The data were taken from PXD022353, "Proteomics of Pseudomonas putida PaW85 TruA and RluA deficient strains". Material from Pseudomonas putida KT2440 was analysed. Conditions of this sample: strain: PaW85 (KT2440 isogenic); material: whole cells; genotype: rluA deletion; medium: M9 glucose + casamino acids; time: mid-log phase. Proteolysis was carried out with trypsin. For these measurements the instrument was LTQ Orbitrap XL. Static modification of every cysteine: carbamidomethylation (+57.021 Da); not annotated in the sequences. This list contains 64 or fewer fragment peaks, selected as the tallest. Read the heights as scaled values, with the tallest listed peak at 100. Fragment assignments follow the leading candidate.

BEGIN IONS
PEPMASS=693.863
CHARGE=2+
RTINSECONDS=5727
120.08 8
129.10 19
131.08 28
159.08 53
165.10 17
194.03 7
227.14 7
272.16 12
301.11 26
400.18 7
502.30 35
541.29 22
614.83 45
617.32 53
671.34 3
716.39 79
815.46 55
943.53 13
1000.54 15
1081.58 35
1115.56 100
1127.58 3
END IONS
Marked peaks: 502.30 (y6), 617.32 (y7 +D), 716.39 (y8 +V), 815.46 (y9 +V), 943.53 (y10 +Q), 1000.54 (y11 +G), 1115.56 (y12 +N[Deamidated]), 614.83 (y13^2 +L), 159.08 (b2 +SA), 272.16 (b3 +L), 129.10 (y1-H2O), 131.08 (a2), 301.11 (internal N[Deamidated]GQ), 400.18 (internal N[Deamidated]GQV)
Shortlist: {"SALN[Deamidated]GQVVDGGAGLK": "99%"}
PTMs: deamidation on N4
Molecular formula: C58H99N17O22
Calculated monoisotopic mass: 1385.7151 Da
Share of listed intensity explained: 84%
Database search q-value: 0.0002
From protein: DNA-directed RNA polymerase subunit beta (rpoB, Q88QP2)
Residues: 982-996
Precursor neutral mass: 1385.711 Da